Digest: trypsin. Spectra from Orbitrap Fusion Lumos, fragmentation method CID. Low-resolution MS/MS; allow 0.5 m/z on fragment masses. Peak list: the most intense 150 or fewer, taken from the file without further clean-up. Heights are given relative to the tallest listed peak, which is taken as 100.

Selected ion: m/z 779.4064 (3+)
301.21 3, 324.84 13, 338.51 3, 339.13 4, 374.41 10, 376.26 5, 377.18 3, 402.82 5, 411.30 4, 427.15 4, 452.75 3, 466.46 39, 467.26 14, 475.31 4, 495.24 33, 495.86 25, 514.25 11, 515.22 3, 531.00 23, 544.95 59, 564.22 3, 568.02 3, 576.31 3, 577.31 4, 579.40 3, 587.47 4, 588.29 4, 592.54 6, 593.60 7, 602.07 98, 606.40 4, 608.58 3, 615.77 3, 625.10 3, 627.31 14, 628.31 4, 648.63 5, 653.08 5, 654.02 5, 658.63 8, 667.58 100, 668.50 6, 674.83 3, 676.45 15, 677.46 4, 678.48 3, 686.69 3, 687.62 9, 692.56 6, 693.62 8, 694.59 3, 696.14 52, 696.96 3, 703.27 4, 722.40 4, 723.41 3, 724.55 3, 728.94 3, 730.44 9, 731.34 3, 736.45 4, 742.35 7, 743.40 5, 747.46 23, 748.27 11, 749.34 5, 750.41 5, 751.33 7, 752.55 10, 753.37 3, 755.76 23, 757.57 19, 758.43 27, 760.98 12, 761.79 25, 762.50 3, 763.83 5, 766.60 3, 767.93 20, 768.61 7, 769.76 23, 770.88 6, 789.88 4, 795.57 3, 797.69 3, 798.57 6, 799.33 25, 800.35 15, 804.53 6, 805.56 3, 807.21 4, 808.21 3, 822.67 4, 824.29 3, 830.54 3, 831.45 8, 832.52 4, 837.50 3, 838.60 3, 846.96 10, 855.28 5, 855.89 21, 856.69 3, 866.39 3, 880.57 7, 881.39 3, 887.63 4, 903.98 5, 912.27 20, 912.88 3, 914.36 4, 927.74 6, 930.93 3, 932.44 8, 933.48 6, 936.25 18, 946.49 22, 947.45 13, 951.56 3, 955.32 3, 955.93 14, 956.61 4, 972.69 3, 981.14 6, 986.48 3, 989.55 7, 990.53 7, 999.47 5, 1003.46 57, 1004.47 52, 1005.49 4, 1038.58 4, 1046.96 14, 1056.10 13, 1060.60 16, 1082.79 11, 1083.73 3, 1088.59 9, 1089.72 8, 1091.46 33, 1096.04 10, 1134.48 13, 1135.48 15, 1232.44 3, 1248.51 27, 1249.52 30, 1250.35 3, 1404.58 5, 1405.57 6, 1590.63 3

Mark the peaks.
y4 427.15
y5 +S 514.25
y6 +I 627.31
y7 +D 742.35
y8 +G 799.33
y9 +F 946.49
y10 +G 1003.46
y11 +M 1134.48
y12 +N 1248.51
y14 +GV 1404.58
y19++ 936.25
b4 676.45
b5 +A 747.46
b5++ 374.41
b6 +G 804.53
b7 +Q 932.44
b8 +G 989.55
b8++ 495.24
b9 +V 1088.59
b9++ 544.95
b10++ +N 602.07
b11++ +M 667.58
b12++ +G 696.14
b13++ +F 769.76
b15++ +GD 855.89
b16++ +I 912.27
b17++ +S 955.93
b20++ +SLA 1091.46
a1 301.21
a9 1060.60
b2 or b7++ 466.46
y5 M+1 515.22
y6 M+1 628.31
b4 M+1 677.46
b5 M+1 748.27
y8 M+1 800.35
b6 M+1 805.56
b7 M+1 933.48
y9 M+1 947.45
b9 M+1 1089.72

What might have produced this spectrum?
[+229.1629]-VHPLAGQGVNMGFGDISSLAH
ID confidence: 99%

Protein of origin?
Ubiquinone biosynthesis monooxygenase COQ6, mitochondrial (COQ6, Q9Y2Z9), residues 371 to 391.

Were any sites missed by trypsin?
No site was missed.

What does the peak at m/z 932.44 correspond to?
It is b7 at m/z 932.44: the first 7 residues (VHPLAGQ), charge 1+.